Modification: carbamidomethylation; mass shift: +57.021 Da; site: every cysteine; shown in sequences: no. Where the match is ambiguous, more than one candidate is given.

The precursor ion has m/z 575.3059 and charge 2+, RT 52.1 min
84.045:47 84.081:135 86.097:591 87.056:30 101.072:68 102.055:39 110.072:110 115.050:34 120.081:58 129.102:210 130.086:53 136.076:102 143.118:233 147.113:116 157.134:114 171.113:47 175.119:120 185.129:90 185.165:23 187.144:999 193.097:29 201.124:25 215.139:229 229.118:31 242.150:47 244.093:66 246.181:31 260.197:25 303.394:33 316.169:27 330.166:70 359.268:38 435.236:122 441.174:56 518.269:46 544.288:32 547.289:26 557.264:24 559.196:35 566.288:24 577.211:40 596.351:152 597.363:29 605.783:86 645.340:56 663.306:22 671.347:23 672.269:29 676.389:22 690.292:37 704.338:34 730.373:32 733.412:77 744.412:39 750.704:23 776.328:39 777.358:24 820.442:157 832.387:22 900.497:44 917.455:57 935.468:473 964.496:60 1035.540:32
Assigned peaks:
m/z 147.113: y1
m/z 246.181: y2
m/z 359.268: y3
m/z 676.389: y6
m/z 733.412: y7
m/z 820.442: y8
m/z 935.468: y9
m/z 215.139: b2
m/z 330.166: b3
m/z 129.102: y1-H2O
m/z 130.086: y1-NH3
m/z 917.455: y9-H2O
m/z 187.144: a2
m/z 201.124: int(LD-CO)
m/z 229.118: int(LD)
m/z 84.045: imm(E-H2O)
m/z 84.081: imm(K-NH3)
m/z 86.097: imm(L/I)
m/z 102.055: imm(E)
Peptide matches:
  TLDSGTSEIVK, 0.99
Modified residues: none
Elemental formula: C48H84N12O20
Mass error: +4.1 ppm
Intensity explained: 58%
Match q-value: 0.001
Source protein: ESF1 homolog (ESF1, Q9H501)
Species: Homo sapiens
Residues whose order the peaks leave open: T1-L2, T6-E8

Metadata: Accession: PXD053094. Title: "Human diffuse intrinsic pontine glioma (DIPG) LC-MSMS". The sample originates from Homo sapiens. Sample details: material: anti-Flag immunoprecipitate from whole-cell lysate; extract: Flag affinity pull-down, SDS-PAGE gel bands. enzyme=trypsin. How were the spectra acquired? On Q Exactive HF, using HCD.